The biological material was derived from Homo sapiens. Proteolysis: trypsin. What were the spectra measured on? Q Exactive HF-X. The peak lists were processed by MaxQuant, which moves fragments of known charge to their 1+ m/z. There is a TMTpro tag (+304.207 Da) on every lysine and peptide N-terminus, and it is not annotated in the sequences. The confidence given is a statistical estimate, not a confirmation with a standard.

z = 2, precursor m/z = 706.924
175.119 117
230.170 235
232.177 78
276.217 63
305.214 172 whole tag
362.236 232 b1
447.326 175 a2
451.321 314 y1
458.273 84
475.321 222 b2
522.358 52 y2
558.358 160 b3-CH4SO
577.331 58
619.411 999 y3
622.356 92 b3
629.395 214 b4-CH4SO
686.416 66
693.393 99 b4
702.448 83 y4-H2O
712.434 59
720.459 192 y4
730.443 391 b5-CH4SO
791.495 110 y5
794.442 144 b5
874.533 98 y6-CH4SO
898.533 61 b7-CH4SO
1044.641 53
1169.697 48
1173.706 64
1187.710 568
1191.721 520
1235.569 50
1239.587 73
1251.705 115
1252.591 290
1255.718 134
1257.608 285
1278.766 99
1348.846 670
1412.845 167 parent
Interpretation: GLM(ox)ATPAK
Reliability: secure
Modifications: oxidation on M3
Formula: C50[13C]14H111N11[15N]4O17S
Calculated mass: 1411.8354 Da
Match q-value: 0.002